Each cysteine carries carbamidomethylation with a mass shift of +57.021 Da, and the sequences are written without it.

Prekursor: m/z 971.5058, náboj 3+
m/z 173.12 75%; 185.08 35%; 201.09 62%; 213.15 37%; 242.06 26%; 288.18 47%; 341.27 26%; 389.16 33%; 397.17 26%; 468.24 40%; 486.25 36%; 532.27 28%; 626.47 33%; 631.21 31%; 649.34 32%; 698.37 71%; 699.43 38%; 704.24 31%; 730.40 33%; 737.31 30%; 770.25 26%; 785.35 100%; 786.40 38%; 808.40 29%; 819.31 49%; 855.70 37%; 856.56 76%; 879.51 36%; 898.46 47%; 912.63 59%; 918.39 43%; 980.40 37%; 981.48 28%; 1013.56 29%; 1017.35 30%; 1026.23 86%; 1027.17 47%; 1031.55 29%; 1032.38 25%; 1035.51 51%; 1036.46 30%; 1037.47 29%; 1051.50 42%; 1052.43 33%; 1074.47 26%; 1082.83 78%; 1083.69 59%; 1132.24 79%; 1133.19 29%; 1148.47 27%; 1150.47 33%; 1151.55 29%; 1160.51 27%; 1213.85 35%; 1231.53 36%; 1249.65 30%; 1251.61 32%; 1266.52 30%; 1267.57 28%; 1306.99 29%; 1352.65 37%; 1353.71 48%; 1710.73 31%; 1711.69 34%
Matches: {"SIVDAYVLLN[Deamidated]LGDSVTTDHISPAGNIAR": "fairly confident"}
PTMs: deamidation on N10 | Formula: C127H206N34O44 | Bonds covered: 16 of 27 | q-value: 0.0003 | Protein: Cytoplasmic aconitate hydratase (ACO1, P21399) | Location: 661-688 | Species: Homo sapiens
What each peak is:
mz,ion
698.37,y7
785.35,y8
898.46,y9
1035.51,y10
1150.47,y11
1251.61,y12
626.47,y12^2+
1352.65,y13
770.25,y15^2+
1710.73,y17
855.70,y17^2+
912.63,y18^2+
1082.83,y21^2+
1213.85,y23^2+
1249.65,y24^2+
1306.99,y25^2+
201.09,b2
486.25,b5
649.34,b6
341.27,y3-H2O
397.17,b4-H2O
468.24,b5-H2O
173.12,a2
1074.47,y21-NH3^2+ or y21-H2O^2+
699.43,y7 isotope
786.40,y8 isotope
1036.46,y10 isotope
1151.55,y11 isotope
1711.69,y17 isotope

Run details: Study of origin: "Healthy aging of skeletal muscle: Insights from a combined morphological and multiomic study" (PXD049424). Species sampled: Homo sapiens. Conditions of this sample: material: skeletal muscle biopsy; clinical group: healthy (no neuromuscular disorder); extract: whole tissue protein lysate, tryptic digest. The proteins were cleaved with trypsin. Precursors were fragmented using HCD; instrument: Orbitrap Fusion Lumos. Fragment masses are of low resolution, good to about 0.5 m/z.